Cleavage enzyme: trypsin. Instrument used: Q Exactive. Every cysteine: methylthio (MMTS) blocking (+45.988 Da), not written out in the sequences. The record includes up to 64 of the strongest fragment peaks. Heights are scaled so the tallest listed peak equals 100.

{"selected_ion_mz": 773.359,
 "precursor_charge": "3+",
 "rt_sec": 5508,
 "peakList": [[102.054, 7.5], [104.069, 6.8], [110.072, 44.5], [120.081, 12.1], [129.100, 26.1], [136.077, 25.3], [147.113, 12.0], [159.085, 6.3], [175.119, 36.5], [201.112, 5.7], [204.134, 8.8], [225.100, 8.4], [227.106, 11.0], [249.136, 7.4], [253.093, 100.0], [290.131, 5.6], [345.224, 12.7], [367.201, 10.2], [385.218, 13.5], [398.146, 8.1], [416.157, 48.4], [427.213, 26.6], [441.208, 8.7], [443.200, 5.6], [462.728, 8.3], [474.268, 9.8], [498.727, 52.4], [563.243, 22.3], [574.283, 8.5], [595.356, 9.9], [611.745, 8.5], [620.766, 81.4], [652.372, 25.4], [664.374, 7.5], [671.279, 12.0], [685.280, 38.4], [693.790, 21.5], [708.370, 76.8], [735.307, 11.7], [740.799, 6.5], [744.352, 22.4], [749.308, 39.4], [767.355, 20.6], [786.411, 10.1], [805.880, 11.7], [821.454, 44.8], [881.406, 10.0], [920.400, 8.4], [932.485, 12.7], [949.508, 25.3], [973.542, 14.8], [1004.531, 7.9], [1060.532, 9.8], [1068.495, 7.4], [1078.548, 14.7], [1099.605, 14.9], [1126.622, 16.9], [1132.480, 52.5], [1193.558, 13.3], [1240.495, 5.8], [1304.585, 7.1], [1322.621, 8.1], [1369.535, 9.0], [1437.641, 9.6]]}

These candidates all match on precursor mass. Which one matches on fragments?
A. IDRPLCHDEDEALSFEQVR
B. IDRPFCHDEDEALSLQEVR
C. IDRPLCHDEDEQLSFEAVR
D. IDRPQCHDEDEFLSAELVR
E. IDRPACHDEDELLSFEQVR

Option C, IDRPLCHDEDEQLSFEAVR. Tally of matched b and y ions: 17 for A, 2 for B, 22 for C, 2 for D and 2 for E.

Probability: 99%
Fragment matches:
102.054	imm(E)
110.072	imm(H)
120.081	imm(F)
175.119	y1+
225.100	int HD-CO
253.093	int HD
345.224	y3+
385.218	b3+
441.208	b7++
474.268	y4+
498.727	b8++
563.243	b9++
595.356	b5+
611.745	b10-H2O++
620.766	b10++
685.280	b11++
708.370	y6+
740.799	b12-NH3++
744.352	b6+
749.308	b12++
767.355	prec-H2O+++
821.454	y7+
881.406	b7+
932.485	y8-NH3+
949.508	y8+
1060.532	y9-H2O+
1078.548	y9+
1193.558	y10+
1240.495	b10+
1322.621	y11+
1369.535	b11+
1437.641	y12+